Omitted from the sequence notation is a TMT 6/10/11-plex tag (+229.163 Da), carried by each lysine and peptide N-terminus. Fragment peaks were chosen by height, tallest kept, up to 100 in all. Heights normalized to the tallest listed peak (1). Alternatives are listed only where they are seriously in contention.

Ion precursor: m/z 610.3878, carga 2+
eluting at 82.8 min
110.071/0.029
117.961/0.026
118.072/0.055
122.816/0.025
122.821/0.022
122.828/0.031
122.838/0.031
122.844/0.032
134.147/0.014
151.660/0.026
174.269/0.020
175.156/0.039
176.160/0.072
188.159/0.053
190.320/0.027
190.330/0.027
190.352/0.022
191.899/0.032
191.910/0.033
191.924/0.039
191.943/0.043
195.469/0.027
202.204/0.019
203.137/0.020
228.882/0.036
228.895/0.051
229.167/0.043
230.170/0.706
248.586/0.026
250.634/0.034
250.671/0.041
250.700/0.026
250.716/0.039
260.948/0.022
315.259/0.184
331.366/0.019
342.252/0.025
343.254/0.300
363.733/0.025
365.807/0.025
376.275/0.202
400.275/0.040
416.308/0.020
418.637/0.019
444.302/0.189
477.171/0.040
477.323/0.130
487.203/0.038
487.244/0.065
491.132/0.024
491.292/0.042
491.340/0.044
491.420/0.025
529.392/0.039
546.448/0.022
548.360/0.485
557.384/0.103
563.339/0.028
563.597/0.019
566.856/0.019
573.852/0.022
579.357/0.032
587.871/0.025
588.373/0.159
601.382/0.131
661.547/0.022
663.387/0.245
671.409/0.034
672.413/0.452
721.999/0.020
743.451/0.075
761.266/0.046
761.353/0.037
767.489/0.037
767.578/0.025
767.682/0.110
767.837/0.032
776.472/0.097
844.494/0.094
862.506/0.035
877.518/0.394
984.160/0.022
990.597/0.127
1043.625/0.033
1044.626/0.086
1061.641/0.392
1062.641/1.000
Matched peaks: 230.170 cleaved tag, 548.360 y3, 672.413 b4, 877.518 y6, 343.254 b1, 663.387 y4, 376.275 y1, 444.302 b2, 315.259 a1, 601.382 precursor-H2O²⁺, 477.323 y2, 557.384 b3, 776.472 y5, 844.494 b6, 743.451 b5, 529.392 a3, 416.308 a2
Possible sequences:
- LTIDATK	99%
Calculated mass: 1218.7589 Da
Mass error: +1.7 ppm
Backbone bonds with an ion: 6 of 6
Order not fixed by the main ion series: none

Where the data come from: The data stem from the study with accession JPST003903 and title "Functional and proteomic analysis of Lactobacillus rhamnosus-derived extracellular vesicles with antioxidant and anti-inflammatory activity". The sample material stems from Lacticaseibacillus rhamnosus. Proteolysis: trypsin. Ions fragmented via HCD.